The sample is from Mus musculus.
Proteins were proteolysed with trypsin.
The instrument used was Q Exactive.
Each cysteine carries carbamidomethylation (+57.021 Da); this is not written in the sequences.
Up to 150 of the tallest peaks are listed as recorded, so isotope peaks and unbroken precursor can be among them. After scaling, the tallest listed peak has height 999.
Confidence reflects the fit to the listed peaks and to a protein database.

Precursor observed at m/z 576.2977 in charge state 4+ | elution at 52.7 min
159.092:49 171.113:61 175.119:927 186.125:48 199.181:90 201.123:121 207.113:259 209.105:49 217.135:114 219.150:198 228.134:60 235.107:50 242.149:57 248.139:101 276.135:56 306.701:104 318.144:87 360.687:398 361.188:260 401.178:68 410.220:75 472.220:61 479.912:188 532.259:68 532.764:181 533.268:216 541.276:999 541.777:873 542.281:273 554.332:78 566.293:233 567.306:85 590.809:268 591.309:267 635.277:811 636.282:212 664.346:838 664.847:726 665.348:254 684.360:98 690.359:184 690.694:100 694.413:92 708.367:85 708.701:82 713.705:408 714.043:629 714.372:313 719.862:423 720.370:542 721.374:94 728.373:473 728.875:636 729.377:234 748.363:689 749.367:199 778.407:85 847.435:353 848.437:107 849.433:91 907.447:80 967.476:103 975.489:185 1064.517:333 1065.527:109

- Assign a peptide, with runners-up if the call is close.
  * YAERDIVQFVPFRDYIDR, 0.99

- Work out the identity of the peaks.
  y_1: 175.119
a_2: 207.113
VQ internal: 228.134
b_2: 235.107
QF-28 internal: 248.139
QF internal: 276.135
b_5^2+: 318.144
ERD internal: 401.178
y_8-17^2+: 532.764
y_8-17^2+ 13C: 533.268
y_8^2+: 541.276
y_8^2+ 13C: 541.777
y_8^2+ 13C2: 542.281
y_4: 566.293
y_9^2+: 590.809
y_9^2+ 13C: 591.309
b_5: 635.277
b_5 13C: 636.282
y_10^2+: 664.346
y_10^2+ 13C: 664.847
y_10^2+ 13C2: 665.348
y_17^3+: 713.705
y_17^3+ 13C: 714.043
y_17^3+ 13C2: 714.372
y_11-17^2+: 719.862
a_6: 720.370
a_6 13C: 721.374
y_11^2+: 728.373
y_11^2+ 13C: 728.875
y_11^2+ 13C2: 729.377
b_6: 748.363
b_6 13C: 749.367
b_7: 847.435
b_7 13C: 848.437
b_7 13C2: 849.433
b_8: 975.489
b_17^2+: 1064.517

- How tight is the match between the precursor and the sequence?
  The expected m/z is 576.2958, making the error +3.2 ppm.

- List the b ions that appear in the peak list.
  b2, b5, b6, b7, b8 and b17.

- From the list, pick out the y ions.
  y1, y4, y8, y9, y10, y11 and y17.